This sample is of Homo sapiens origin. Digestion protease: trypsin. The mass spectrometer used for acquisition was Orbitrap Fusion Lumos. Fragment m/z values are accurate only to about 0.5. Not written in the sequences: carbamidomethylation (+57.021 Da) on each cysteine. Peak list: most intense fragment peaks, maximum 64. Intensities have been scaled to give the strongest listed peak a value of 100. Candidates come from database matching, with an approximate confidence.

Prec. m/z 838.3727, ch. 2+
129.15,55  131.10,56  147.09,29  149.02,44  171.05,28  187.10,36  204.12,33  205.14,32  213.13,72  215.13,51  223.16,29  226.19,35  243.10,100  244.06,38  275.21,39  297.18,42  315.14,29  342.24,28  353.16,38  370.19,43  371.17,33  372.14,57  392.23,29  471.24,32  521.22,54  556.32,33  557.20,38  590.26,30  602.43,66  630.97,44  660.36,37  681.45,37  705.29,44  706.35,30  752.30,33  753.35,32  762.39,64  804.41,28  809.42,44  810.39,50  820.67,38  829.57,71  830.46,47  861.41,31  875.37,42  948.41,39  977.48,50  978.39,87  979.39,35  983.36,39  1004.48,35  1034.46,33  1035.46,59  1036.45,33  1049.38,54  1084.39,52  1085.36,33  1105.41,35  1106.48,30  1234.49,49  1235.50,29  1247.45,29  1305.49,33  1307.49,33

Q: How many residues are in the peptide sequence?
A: Its length is 16 residues.

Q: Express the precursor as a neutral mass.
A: 1674.731 Da [(m/z − 1.00728) × 2].

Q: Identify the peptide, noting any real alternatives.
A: GDAGQYTCYASNIAGK [0.99]

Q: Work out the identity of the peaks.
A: y1-H2O = 129.15, y1 = 147.09, y2 = 204.12, y3 = 275.21, y4-H2O = 370.19, y7 = 660.36, y14^2+ = 752.30, precursor-H2O^2+ = 829.57, y9 = 983.36, y10 = 1084.39, y10 iso1 = 1085.36, y11 = 1247.45

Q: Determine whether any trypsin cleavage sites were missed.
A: No, none.

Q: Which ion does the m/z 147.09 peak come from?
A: The peak at m/z 147.09 comes from y1, that is, the last residue (K), charge 1+.

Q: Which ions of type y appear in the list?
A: y1, y2, y3, y7, y9, y10, y11 and y14.

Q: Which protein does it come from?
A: Titin (TTN, Q8WZ42), residues 8204 to 8219.